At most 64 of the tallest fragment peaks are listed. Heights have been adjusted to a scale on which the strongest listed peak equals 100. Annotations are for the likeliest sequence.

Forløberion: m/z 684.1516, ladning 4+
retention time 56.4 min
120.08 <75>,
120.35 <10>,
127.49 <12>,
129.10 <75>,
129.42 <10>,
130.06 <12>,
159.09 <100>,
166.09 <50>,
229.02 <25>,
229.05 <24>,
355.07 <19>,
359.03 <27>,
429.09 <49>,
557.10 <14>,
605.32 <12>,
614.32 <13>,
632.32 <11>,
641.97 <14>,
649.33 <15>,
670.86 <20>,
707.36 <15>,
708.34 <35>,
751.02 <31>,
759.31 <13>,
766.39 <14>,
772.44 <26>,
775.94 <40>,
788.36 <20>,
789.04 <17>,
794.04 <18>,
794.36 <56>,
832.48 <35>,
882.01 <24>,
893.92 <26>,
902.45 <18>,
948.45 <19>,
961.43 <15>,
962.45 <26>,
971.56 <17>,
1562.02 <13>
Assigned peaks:
- y7, 772.44
- y9, 971.56
- b11^2, 614.32
- b12^2, 670.86
- b14^2, 775.94
- b15^2, 832.48
- b16^2, 882.01
- b11-18^2, 605.32
Suggested sequence: KVRTASGQRQDLPILVAKDNVVRVA
Probability: 90%
Not ruled out: nothing close
PTMs: none
Formula: C118H209N39O35
Matched intensity: 18%

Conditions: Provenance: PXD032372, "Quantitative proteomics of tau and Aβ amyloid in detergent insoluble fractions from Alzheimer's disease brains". The material is from Homo sapiens. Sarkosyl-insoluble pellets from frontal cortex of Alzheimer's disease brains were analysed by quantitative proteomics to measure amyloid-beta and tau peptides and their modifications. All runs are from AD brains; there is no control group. 1% sarkosyl extraction of frontal cortex, 100,000g pellet, trypsin or Lys-N digestion, stable isotope labelled standards, label-free LC-MS/MS on Orbitrap. Experimental condition: material: frontal cortex; clinical group: Alzheimer's disease. Peptides were generated by digestion with Lys-N. The peptide ions were fragmented by HCD; the mass spectrometer was Orbitrap Eclipse.